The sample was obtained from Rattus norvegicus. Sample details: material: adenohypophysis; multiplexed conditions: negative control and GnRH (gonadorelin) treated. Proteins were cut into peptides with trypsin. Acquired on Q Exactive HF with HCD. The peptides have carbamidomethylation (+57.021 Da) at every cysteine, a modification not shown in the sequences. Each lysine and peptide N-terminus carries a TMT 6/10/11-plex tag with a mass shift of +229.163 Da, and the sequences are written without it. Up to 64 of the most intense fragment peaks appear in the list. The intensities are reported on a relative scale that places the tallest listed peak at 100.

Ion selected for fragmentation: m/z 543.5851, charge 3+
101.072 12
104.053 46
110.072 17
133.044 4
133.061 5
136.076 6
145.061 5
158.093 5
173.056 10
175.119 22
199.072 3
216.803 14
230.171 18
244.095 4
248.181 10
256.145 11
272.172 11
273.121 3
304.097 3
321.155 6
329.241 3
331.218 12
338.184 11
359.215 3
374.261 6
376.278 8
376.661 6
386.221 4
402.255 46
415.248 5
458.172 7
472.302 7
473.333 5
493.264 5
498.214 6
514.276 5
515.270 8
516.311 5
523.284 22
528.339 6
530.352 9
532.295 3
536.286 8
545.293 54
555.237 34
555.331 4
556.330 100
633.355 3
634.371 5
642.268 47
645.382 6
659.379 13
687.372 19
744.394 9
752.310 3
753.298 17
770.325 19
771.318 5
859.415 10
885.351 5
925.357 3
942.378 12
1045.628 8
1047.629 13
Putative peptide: TAPGMGDQSGCYR
Chance of being right: 0.99
Not ruled out: none in contention
Modified residues: only the fixed ones
Precursor neutral mass: 1627.733 Da
Order taken from the database: P3-G4
Peak identities:
  101.072 imm. Q
  104.053 imm. M
  133.044 imm. C(cam)
  136.076 imm. Y
  145.061 internal SG
  158.093 y1-NH3
  173.056 internal GD
  175.119 y1
  230.171 intact tag
  244.095 internal DQ
  273.121 internal QSG
  304.097 internal MGD
  321.155 y2-NH3
  331.218 b1
  338.184 y2
  374.261 a2
  376.661 y6-H2O++
  402.255 b2
  458.172 internal PGMGD
  498.214 y3
  528.339 a4
  555.237 y4
  556.330 b4
  642.268 y5
  659.379 a5
  687.372 b5
  744.394 b6
  752.310 y6-H2O
  753.298 y6-NH3
  770.325 y6
  859.415 b7
  885.351 y7
  925.357 y8-NH3
  942.378 y8